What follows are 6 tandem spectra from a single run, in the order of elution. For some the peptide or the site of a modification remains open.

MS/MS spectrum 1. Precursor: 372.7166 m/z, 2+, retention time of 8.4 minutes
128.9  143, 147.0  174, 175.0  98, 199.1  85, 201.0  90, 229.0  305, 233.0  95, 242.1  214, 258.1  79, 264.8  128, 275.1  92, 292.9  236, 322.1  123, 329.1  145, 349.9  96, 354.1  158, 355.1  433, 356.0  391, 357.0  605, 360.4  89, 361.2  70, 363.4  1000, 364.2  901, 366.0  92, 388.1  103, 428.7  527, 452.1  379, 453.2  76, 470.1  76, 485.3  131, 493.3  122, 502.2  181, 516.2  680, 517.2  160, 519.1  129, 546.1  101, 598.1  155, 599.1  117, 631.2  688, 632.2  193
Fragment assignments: none made
Match: unknown
Measured neutral mass: 743.419 Da

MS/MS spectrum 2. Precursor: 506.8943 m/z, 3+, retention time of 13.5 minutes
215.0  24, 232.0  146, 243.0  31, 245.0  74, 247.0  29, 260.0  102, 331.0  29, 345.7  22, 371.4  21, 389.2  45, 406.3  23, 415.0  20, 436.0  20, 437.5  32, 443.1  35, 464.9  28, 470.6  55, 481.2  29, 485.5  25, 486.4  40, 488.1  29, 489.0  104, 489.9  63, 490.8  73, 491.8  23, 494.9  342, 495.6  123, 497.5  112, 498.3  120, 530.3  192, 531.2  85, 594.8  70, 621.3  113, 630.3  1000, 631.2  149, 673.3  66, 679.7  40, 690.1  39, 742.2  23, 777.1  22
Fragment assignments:
742.2  y5
489.0  y7^2
594.8  y9^2
331.0  b3
389.2  b7^2
Match: SNELVM(ox)SC(cam)PYFR, probability 0.90
PTMs: oxidation on M6 and carbamidomethylation on C8 | Chemical formula: C65H99N17O21S2 | Theoretical neutral mass: 1517.6643 Da | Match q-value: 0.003 | Measured neutral mass: 1517.661 Da

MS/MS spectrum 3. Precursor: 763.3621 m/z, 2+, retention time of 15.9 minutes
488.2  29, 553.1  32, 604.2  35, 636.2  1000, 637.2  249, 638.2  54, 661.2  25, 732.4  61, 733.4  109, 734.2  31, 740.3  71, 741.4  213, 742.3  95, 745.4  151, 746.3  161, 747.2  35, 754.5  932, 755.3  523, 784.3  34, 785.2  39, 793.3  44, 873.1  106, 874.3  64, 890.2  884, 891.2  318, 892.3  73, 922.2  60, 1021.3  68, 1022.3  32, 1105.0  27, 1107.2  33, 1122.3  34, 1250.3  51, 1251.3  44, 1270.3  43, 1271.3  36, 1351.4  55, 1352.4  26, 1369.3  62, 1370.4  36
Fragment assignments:
636.2  y5
922.2  y9
1107.2  y11
1270.3  y12
1369.3  y13
604.2  b5
661.2  b6
890.2  b9
1021.3  b10
1122.3  b11
1250.3  b12
873.1  b9-NH3
754.5  p-H2O^2
755.3  p-NH3^2
637.2  y5+i
874.3  b9-NH3+i
891.2  b9+i
1022.3  b10+i
1251.3  b12+i
1271.3  y12+i
1370.4  y13+i
Match: RVYGQGGGDMTQTR, probability 0.99
PTMs: none | Chemical formula: C61H100N22O22S | Theoretical neutral mass: 1524.7103 Da | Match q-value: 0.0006 | Measured neutral mass: 1524.710 Da

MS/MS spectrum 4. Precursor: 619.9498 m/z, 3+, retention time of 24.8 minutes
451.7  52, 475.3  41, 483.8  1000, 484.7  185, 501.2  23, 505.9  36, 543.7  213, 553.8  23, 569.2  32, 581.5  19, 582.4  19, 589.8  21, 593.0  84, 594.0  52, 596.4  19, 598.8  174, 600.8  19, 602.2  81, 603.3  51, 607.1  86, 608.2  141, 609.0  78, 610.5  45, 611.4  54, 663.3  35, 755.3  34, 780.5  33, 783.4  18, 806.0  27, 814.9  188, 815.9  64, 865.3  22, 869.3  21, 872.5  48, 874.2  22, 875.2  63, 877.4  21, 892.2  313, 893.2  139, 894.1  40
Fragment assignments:
569.2  y4
755.3  y5
869.3  y6
483.8  y7^2
814.9  y13^2
872.5  y14^2
892.2  b8
893.2  b8+i
Match: NDGNYRGDPNWFM(ox)KK, probability 0.90
PTMs: oxidation on M13 | Chemical formula: C81H116N24O25S | Theoretical neutral mass: 1856.8264 Da | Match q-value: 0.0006 | Measured neutral mass: 1856.828 Da

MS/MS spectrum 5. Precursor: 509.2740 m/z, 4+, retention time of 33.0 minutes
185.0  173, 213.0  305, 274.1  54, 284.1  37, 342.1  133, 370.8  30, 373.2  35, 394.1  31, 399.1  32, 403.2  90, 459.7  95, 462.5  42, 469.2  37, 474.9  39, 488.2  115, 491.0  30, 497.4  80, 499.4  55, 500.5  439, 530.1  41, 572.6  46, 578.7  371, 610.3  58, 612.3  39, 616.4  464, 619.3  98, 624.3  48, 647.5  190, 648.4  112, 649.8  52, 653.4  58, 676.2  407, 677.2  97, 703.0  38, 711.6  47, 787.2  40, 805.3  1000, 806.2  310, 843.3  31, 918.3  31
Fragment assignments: none made
Match: none found
Measured neutral mass: 2033.067 Da

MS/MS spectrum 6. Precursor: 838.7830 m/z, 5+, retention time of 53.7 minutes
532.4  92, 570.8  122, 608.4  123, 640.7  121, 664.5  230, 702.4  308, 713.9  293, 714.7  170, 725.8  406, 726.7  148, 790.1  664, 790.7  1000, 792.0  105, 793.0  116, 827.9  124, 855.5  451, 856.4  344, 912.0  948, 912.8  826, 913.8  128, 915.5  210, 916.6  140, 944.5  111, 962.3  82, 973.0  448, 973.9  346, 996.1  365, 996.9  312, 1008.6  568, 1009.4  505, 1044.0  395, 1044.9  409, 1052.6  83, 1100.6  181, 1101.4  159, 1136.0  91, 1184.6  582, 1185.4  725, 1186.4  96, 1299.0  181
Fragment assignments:
915.5  y15^2
973.0  y16^2
1008.6  y17^2
1044.0  y18^2
1100.6  y19^2
1136.0  y20^2
1184.6  y21^2
790.1  y21^3
827.9  y22^3
1299.0  y23^2
532.4  b9^2
713.9  b12^2
855.5  b15^2
912.0  b16^2
996.1  b18^2
664.5  b18^3
1052.6  b19^2
725.8  b20^3
Match: AHC(cam)LSEVEHDTM(ox)PADLPAIAADFVEDQEVC(cam)KNYAEAK, probability 0.90
PTMs: carbamidomethylation on C3, oxidation on M12 and carbamidomethylation on C30 | Chemical formula: C178H273N47O64S3 | Theoretical neutral mass: 4188.8715 Da | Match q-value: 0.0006 | Measured neutral mass: 4188.879 Da

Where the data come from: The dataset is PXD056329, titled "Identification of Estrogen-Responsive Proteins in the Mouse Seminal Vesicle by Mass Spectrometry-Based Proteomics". Species of origin: Mus musculus. Sample conditions: strain: CD-1; material: seminal vesicle; health: orchidectomized; treatment: vehicle (corn oil); time: 5 days daily injection, 24 h after last dose. The enzyme used for digestion was trypsin. For these measurements the instrument was LTQ Orbitrap Velos. MS2 resolution: low (0.5 m/z tolerance).